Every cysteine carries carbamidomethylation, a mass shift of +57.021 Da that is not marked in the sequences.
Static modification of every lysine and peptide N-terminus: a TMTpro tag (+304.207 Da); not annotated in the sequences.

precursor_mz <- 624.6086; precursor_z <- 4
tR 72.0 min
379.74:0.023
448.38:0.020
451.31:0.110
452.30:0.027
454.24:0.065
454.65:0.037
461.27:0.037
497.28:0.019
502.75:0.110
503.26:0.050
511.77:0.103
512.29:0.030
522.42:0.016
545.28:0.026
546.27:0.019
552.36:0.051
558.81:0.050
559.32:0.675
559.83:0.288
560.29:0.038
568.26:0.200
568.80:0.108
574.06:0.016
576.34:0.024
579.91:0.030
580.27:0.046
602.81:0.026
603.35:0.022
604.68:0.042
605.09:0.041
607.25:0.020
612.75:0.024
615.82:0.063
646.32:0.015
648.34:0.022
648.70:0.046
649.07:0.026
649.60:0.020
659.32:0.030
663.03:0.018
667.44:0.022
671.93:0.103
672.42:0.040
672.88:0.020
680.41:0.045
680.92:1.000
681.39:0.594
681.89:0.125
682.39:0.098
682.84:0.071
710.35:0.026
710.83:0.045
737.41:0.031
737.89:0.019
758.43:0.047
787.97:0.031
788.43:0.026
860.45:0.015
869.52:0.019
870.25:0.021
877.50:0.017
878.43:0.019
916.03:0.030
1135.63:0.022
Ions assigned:
* 451.31 = y1+ +K
* 552.36 = y2+ +T
* 680.92 = y9++
* 737.41 = y10++ +L
* 787.97 = y11++ +T
* 659.32 = b3+ +EPQ
* 758.43 = b4+ +V
* 511.77 = b6++ +YT
* 1135.63 = b7+ +L
* 568.80 = b7++
* 916.03 = b13++
* 671.93 = y9-H2O++
* 503.26 = a2+
* 452.30 = y1+ isotope
Ranked matches:
1) EPQVYTLPPSREELTK - near certain, 99%
Modified residues: only the fixed ones | Precursor error: +5.0 ppm | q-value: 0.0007 | Neutral mass: 2494.405 Da | Residues whose order the peaks leave open: E1-Q3, P8-E13

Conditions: The sample was taken from Macaca mulatta. Recorded for this sample: run type: fraction series; material: seminal fluid; mixed conditions: pre-THC, moderate THC, heavy THC and post-discontinuation samples plus pooled reference. Enzyme used for proteolysis: trypsin. The measurements were made on Orbitrap Fusion. Low-resolution MS/MS; allow 0.5 m/z on fragment masses.